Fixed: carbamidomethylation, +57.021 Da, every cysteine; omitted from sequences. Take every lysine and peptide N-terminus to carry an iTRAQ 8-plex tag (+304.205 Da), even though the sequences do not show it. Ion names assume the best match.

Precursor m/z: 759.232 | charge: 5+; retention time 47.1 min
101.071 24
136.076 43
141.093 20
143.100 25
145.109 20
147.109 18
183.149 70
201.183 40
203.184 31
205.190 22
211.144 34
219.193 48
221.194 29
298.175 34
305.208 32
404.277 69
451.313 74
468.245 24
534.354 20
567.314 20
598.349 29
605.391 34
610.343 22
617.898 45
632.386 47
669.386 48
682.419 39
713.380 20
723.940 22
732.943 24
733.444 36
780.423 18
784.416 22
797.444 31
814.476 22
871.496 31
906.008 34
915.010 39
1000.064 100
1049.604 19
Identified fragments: 451.313 -> y1 +K, 598.349 -> y2 +M(ox), 669.386 -> y3 +A, 797.444 -> y4 +Q, 404.277 -> b1 +V, 632.386 -> b3 +LN(deam), 617.898 -> b6²⁺ +GLK, 682.419 -> b7²⁺ +E, 732.943 -> b8²⁺ +T, 814.476 -> b9²⁺ +Y, 871.496 -> b10²⁺ +N, 915.010 -> b11²⁺ +S, 1000.064 -> b13²⁺ +LG, 1049.604 -> b14²⁺ +V, 534.354 -> y2-CH4SO, 605.391 -> y3-CH4SO, 733.444 -> y4-CH4SO, 780.423 -> y4-NH3, 723.940 -> b8-H2O²⁺, 906.008 -> b11-H2O²⁺, 183.149 -> int PI-CO, 211.144 -> int PI, 298.175 -> int PIS, 101.071 -> immonium Q, 136.076 -> immonium Y, 305.208 -> intact tag
Rank 1: VLN(deam)GLKETYNSLGVPISSTVQAIQAM(ox)K isolated at M+1 - 0.85
PTMs: deamidation on N3 and oxidation on M26; Chemical formula: C147[13C]21H284N41[15N]3O51S; Calculated monoisotopic mass: 3790.1318 Da; Cleavages seen: 14 of 26; Observed mass: 3791.124 Da (M+1 peak)

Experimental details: Biological source: Microcystis aeruginosa. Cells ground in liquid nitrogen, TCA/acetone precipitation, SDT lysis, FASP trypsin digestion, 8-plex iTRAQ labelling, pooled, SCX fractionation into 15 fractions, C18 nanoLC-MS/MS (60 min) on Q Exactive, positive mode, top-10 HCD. Conditions of this sample: strain: FACHB-905; material: cells; medium: BG-11 with varied phosphorus; time: 7 days; mixed conditions: phosphorus 5.4 mg/L (2 replicates), 0.054 mg/L (3 replicates), 0 mg/L (3 replicates); fraction: SCX fraction 9. The digest was prepared with trypsin. Fragmentation by HCD; spectra measured on Q Exactive HF.